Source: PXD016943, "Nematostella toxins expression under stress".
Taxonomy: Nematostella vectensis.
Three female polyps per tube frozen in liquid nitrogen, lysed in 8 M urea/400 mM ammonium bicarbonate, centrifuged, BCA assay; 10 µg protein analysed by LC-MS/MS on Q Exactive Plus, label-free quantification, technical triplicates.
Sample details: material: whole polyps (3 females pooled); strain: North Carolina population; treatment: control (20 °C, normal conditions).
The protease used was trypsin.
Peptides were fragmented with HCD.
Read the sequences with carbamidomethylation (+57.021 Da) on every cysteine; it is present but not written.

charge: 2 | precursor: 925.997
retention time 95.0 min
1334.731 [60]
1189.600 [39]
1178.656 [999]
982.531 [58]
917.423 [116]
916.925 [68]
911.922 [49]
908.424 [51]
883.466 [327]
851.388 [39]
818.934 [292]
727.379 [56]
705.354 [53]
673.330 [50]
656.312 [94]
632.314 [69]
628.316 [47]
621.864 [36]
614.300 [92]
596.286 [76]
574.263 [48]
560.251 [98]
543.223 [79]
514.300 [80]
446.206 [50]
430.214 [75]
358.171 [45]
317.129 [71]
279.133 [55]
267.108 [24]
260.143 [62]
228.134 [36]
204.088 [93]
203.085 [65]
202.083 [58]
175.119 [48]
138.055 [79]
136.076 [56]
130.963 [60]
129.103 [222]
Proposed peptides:
  MAINSGVPVVPGTENPIR 0.90
Mods: none | Molecular formula: C80H135N23O25S | Explained intensity: 48% | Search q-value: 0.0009 | Residues whose order the peaks leave open: M1-A2, I3-N4, P8-V9, P11-I17
Assignments:
1178.656 y11
883.466 y8
656.312 b7-NH3
430.214 b4
203.085 b2
1334.731 y13
982.531 y9
202.083 int(NS)
673.330 b7
574.263 b6
175.119 y1
358.171 int(NSGV)
228.134 int(IN)